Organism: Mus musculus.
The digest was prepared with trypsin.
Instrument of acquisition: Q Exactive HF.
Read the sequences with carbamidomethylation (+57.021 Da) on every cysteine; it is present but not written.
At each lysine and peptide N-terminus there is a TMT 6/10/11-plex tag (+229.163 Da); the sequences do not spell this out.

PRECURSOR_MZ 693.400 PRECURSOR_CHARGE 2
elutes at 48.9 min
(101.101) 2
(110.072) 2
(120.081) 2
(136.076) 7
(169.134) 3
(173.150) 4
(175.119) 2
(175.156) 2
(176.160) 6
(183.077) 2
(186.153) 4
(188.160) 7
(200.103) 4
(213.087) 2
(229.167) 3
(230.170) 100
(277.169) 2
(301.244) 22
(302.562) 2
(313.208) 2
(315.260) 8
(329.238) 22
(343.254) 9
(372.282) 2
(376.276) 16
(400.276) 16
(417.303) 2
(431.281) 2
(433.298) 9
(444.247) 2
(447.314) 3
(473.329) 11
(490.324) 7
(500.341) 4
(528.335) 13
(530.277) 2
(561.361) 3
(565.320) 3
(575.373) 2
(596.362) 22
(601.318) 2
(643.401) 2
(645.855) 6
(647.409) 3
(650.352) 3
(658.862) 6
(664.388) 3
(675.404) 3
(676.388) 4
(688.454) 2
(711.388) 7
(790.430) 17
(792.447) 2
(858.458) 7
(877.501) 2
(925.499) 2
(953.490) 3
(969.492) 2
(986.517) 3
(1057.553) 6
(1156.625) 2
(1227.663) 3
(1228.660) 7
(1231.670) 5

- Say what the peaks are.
    120.081 F immonium
  136.076 Y immonium
  200.103 int(AQ)
  230.170 cleaved tag
  301.244 a(1)
  329.238 b(1)
  372.282 a(2)
  376.276 y(1)
  400.276 b(2)
  433.298 y(2)
  500.341 a(3)
  528.335 b(3)
  596.362 y(3)
  647.409 a(4)
  675.404 b(4)
  711.388 y(4)
  790.430 b(5)
  858.458 y(5)
  925.499 a(6)
  953.490 b(6)
  969.492 y(6)-NH3
  986.517 y(6)
  1057.553 y(7)

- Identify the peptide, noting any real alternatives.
  VAQFDYGK 99%

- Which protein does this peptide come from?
  ATPase family AAA domain-containing protein 3A (Atad3a, Q925I1), residues 505 to 512.

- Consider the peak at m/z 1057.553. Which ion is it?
  The peak at m/z 1057.553 comes from y(7), that is, the last 7 residues (AQFDYGK), charge 1+.

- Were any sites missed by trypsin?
  No site was missed.

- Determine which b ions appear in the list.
  b1, b2, b3, b4, b5 and b6.